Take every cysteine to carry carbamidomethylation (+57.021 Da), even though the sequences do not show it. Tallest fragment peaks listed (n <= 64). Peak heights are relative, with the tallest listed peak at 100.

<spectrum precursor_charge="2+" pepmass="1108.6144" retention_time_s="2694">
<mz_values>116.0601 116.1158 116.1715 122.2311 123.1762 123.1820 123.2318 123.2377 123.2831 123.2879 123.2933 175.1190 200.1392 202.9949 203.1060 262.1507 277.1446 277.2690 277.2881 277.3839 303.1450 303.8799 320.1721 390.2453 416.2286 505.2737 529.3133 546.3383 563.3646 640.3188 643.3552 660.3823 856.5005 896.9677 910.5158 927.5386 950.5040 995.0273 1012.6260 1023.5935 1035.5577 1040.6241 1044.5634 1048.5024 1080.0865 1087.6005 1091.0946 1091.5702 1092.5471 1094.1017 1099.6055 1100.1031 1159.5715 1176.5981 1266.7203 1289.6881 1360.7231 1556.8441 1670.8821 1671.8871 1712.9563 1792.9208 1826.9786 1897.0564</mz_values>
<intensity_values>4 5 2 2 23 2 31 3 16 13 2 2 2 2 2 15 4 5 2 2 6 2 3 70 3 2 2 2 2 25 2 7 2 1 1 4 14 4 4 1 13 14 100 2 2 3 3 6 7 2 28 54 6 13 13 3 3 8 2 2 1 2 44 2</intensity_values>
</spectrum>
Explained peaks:
390.2453: y3+
505.2737: y4+
950.5040: y8+
1176.5981: y10+
1289.6881: y11+
1360.7231: y12+
1556.8441: y14+
1670.8821: y15+
1897.0564: y17+
320.1721: b2+
546.3383: b4+
660.3823: b5+
856.5005: b7+
927.5386: b8+
1040.6241: b9+
1266.7203: b11+
1826.9786: b16+
1035.5577: b18++
1159.5715: y10-NH3+
303.1450: b2-NH3+
416.2286: b3-NH3+
529.3133: b4-NH3+
643.3552: b5-NH3+
910.5158: b8-NH3+
1023.5935: b9-NH3+
1012.6260: a9+
1099.6055: precursor-H2O++
1100.1031: precursor-NH3++
1671.8871: y15+ isotope
Putative IDs: {"YRILNPVAIPEGQFIDSRK": "99%"}
PTMs: none; Theoretical neutral mass: 2215.2113 Da; Error: +1.3 ppm; Intensity explained: 52%; Cleavages seen: 10 of 18; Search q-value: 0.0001; Source protein: Myosin-6 (MYH6, P13533); Taxon: Homo sapiens; Neutral mass: 2215.214 Da; Stretches of unproven order: Y1-R2, P6-V7, P10-E11, G12-I15, S17-R18

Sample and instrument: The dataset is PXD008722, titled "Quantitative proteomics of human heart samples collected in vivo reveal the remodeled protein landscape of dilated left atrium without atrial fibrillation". The sample originates from Homo sapiens. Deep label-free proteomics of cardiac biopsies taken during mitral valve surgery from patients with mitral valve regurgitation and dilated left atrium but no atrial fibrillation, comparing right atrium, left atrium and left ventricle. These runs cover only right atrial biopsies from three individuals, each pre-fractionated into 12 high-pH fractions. Experimental condition: material: right atrium biopsy; clinical group: mitral valve regurgitation; fraction: 5. Proteins were digested with trypsin. Mass spectrometer Q Exactive, fragmentation HCD.